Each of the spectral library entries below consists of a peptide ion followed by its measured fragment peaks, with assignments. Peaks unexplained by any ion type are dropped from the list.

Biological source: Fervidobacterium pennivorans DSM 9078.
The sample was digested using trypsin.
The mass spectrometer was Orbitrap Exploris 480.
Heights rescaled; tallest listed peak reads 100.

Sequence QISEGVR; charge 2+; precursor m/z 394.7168
158.092	7	y1-NH3
175.119	23	y1
189.087	10	internal SE-CO
199.071	5	internal SE-H2O
214.155	26	a2
217.081	11	internal SE
224.139	7	b2-H2O
225.123	5	b2-NH3
265.140	4	y5-H2O^2+
274.105	5	internal SEG
274.187	3	y2
312.155	4	b3-NH3
314.181	5	y3-NH3
331.209	45	y3
385.711	40	prec-H2O^2+
442.241	6	y4-H2O
460.251	16	y4
497.234	3	b5-H2O
529.274	5	y5-H2O
547.283	100	y5
660.367	8	y6
Probability correct: 99%

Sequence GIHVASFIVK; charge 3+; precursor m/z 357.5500
120.081	100	imm. F
129.102	36	y1-H2O
130.086	32	y1-NH3
143.117	13	a2
147.113	60	y1
185.165	18	internal IV-CO
209.140	5	internal HV-CO
213.160	5	internal IV
228.171	5	y2-H2O
233.165	9	internal FI-CO
235.109	6	internal SF
237.135	8	internal HV
246.181	45	y2
261.160	5	internal FI
290.160	12	b3-H2O
308.171	30	b3
359.266	21	y3
407.240	9	b4
478.279	10	b5
506.334	7	y4
547.301	11	b6-H2O
565.308	7	b6
694.367	7	b7-H2O
Probability correct: 99%

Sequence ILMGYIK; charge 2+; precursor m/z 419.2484
129.102	31	y1-H2O
130.086	13	y1-NH3
136.075	50	imm. Y
147.113	30	y1
189.069	8	internal MG
193.097	4	internal GY-CO
199.180	100	a2
217.136	8	internal LM-CO
221.092	5	internal GY
227.175	27	b2
242.186	6	y2-H2O
245.131	8	internal LM
260.196	39	y2
302.153	12	internal LMG
334.175	7	internal GYI
352.132	66	internal MGY
423.260	9	y3
465.215	15	internal LMGY
480.281	30	y4
611.321	87	y5
724.404	54	y6
Probability correct: 99%

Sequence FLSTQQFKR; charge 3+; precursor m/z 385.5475
120.080	100	imm. F
158.092	4	y1-NH3
161.092	6	internal ST-CO
171.076	4	internal ST-H2O
175.119	19	y1
189.086	5	internal ST
201.122	3	internal LS
233.164	19	a2
261.159	2	b2
303.214	4	y2
345.191	7	y5-NH3^2+
404.227	6	y6^2+
447.742	10	y7^2+
450.282	6	y3
578.340	13	y4
689.372	5	y5-NH3
706.397	13	y5
807.443	4	y6
894.475	5	y7
Probability correct: 99%